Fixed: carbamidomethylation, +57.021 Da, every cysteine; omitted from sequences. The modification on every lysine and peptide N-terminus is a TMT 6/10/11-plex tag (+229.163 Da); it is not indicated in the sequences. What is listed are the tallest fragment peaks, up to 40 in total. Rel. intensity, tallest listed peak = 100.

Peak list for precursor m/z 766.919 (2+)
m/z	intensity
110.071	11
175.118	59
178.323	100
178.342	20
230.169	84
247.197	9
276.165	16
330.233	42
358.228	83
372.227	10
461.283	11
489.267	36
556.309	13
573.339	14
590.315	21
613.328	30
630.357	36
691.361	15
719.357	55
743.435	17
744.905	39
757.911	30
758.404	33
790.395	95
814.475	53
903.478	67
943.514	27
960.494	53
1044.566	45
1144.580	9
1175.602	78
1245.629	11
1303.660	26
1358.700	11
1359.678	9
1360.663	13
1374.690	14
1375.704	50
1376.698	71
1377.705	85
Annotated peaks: 175.118 y1 | 230.169 whole tag | 330.233 a1 | 358.228 b1 | 372.227 y7++ | 489.267 b2 | 556.309 y5-NH3 | 573.339 y5 | 590.315 b3 | 613.328 y6-NH3 | 630.357 y6 | 691.361 a4 | 719.357 b4 | 743.435 y7 | 757.911 parent-H2O++ | 758.404 parent-NH3++ | 790.395 b5 | 814.475 y8 | 903.478 b6 | 943.514 y9 | 960.494 b7 | 1044.566 y10 | 1144.580 b9 | 1175.602 y11 | 1245.629 b10 | 1358.700 b11
Peptide call: QMTEAIGPSTIR
ID confidence: near certain
Theoretical neutral mass: 1531.8231 Da
Explained intensity: 68%
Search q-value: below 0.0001
Source protein: Major vault protein (MVP, Q14764)
Protein's organism: Homo sapiens
Observed mass: 1531.823 Da
Residues whose order the peaks leave open: P8-S9

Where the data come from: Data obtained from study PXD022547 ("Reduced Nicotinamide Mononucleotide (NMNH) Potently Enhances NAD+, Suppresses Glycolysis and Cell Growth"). Organism of origin: Homo sapiens. Conditions of this sample: material: cultured cells. Proteolysis was carried out with trypsin. How were the spectra acquired? On Orbitrap Fusion Lumos, using HCD.